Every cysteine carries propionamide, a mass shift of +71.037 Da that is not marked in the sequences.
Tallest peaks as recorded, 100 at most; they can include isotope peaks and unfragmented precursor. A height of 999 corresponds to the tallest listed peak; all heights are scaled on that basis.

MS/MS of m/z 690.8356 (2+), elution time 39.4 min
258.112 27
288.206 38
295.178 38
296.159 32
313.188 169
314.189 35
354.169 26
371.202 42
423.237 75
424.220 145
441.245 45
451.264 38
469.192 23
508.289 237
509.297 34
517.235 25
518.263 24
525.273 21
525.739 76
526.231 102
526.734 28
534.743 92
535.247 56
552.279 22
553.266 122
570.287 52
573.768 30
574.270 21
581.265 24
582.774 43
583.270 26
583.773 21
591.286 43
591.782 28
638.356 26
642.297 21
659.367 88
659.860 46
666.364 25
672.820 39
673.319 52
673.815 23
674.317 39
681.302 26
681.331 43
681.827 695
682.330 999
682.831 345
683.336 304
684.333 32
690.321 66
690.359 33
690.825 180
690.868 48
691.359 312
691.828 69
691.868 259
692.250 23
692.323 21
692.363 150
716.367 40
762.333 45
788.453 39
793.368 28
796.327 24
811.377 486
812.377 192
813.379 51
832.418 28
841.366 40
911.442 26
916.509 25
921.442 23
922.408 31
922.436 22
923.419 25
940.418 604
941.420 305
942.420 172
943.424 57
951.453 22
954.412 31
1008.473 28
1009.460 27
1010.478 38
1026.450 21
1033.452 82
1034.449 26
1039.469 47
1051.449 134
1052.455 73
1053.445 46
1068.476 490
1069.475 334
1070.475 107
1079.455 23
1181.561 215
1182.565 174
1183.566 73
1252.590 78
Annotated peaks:
288.21  y2 +LR
451.26  y3 +Y
508.29  y4 +G
682.33  y5 +C
811.38  y6 +E
940.42  y7 +E
1068.48  y8 +Q
534.74  y8 2+
1181.56  y9 +L
591.29  y9 2+
1252.59  y10 +A
313.19  b3 +QAL
441.25  b4 +Q
570.29  b5 +E
793.37  y6-H2O
922.41  y7-H2O
1051.45  y8-NH3
525.74  y8-H2O 2+
526.23  y8-NH3 2+
582.77  y9-NH3 2+
295.18  b3-H2O
296.16  b3-NH3
423.24  b4-H2O
424.22  b4-NH3
552.28  b5-H2O
553.27  b5-NH3
681.33  b6-H2O
681.83  parent-H2O 2+
314.19  b3 M+1
509.30  y4 M+1
526.73  y8-NH3 2+ M+1
535.25  y8 2+ M+1
683.34  y5 M+1
684.33  y5 M+2
812.38  y6 M+1
813.38  y6 M+2
923.42  y7-H2O M+1
941.42  y7 M+1
942.42  y7 M+2
943.42  y7 M+3
1052.46  y8-NH3 M+1
1069.48  y8 M+1
1070.48  y8 M+2
1182.57  y9 M+1
1183.57  y9 M+2
ID: QALQEECGYLR
Reliability: 0.99
Elemental formula: C58H93N17O20S; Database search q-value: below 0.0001; Taxon: Homo sapiens; Neutral mass: 1379.657 Da

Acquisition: The sample derives from Homo sapiens. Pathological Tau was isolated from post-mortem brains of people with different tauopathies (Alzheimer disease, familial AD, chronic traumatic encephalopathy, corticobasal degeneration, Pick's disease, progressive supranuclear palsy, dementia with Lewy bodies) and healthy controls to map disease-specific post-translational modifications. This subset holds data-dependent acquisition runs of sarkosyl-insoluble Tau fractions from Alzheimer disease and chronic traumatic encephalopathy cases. The sample was digested using trypsin. Acquisition instrument: timsTOF Pro.